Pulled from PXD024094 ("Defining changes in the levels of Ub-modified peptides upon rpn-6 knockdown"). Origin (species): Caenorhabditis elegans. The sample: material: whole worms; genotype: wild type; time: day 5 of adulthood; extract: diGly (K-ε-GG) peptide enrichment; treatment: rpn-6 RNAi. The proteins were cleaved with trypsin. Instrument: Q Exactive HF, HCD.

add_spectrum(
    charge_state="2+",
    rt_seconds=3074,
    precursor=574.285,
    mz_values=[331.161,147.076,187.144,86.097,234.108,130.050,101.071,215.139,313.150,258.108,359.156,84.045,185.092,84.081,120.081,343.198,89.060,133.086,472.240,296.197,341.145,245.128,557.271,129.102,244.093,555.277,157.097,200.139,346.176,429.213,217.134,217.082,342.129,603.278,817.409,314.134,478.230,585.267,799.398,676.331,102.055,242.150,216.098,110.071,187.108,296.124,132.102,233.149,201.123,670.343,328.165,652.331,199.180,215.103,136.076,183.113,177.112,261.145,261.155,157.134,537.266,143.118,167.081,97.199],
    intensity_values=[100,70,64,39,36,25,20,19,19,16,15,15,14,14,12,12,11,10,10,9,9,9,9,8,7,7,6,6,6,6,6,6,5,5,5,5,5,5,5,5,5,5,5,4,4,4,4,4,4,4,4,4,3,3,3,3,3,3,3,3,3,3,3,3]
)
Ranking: {"TIQETPFPSQ": "99%"}
PTMs: none | Chemical formula: C51H78N12O18 | Explained intensity: 81% | Backbone bonds with an ion: 7 of 9 | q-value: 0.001 | Neutral mass: 1146.555 Da | Residues whose order the peaks leave open: T1-I2, T5-P6
Fragment assignments: 147.076 y1, 234.108 y2, 331.161 y3, 478.230 y4, 676.331 y6, 215.139 b2, 343.198 b3, 472.240 b4, 670.343 b6, 817.409 b7, 130.050 y1-NH3, 216.098 y2-H2O, 217.082 y2-NH3, 313.150 y3-H2O, 314.134 y3-NH3, 557.271 y5-H2O, 555.277 b5-H2O, 652.331 b6-H2O, 799.398 b7-H2O, 187.144 a2, 157.097 internal PS-CO, 167.081 internal PS-H2O, 185.092 internal PS, 217.134 internal PF-CO, 242.150 internal IQ, 245.128 internal PF, 258.108 internal QE, 328.165 internal TPF-H2O, 341.145 internal QET-H2O, 346.176 internal TPF, 359.156 internal QET, 429.213 internal PFPS, 84.045 immonium E-H2O, 86.097 immonium L/I, 101.071 immonium Q, 102.055 immonium E, 120.081 immonium F